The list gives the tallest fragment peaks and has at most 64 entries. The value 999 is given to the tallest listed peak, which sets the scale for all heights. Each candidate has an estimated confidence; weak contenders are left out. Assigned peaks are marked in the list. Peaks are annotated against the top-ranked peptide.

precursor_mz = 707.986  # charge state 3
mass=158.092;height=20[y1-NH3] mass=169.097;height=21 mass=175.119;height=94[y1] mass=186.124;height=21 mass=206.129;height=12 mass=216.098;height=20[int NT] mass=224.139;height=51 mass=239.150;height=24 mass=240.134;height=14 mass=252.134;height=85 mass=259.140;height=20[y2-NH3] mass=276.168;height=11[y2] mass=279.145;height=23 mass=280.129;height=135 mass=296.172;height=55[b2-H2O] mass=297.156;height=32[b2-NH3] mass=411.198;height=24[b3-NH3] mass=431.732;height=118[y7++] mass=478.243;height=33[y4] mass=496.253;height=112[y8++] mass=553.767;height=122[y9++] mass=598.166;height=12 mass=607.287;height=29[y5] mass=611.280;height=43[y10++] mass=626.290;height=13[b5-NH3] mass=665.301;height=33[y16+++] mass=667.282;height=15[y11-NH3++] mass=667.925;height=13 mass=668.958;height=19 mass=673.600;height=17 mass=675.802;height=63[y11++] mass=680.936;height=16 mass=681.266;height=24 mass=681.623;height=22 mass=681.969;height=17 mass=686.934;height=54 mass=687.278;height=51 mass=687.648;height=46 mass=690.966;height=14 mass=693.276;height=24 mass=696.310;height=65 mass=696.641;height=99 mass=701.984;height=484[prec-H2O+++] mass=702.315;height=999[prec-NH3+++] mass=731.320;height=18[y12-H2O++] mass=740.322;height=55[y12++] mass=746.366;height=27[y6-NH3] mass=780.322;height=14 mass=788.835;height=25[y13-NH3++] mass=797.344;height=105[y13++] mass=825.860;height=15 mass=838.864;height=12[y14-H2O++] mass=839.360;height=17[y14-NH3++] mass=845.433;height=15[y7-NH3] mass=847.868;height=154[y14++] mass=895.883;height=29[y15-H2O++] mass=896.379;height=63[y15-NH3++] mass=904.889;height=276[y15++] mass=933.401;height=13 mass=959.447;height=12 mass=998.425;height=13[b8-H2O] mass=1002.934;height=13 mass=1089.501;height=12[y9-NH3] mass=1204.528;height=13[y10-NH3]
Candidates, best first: {"QK(+57.02)NTNEEDDEVREAMTR": 0.50, "(+57.02)-QKNTNEEDDEVREAMTR": 0.25, "another sequence or form": 0.25}
Positional isomers that this scan does not fully resolve.
Observed mass: 2120.936 Da

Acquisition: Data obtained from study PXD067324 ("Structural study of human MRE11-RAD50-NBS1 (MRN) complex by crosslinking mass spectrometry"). Sample from Homo sapiens. Crosslinking mass spectrometry of purified recombinant human MRE11-RAD50-NBS1 (MRN) complex bound to DNA in the presence of ATM, to support cryo-EM structural models of DNA end sensing. One crosslinked gel sample was injected twice with two stepped collision energy settings. The sample: material: purified recombinant MRN complex with ATM and DNA; strain: Expi293F (expression host); treatment: BS3 crosslinking with 80 bp dsDNA, ATP and ATM; extract: in-gel trypsin digest. Digest: trypsin. The instrument was Orbitrap Exploris 480. Where isotope peaks gave a fragment's charge, it was converted to its singly charged m/z.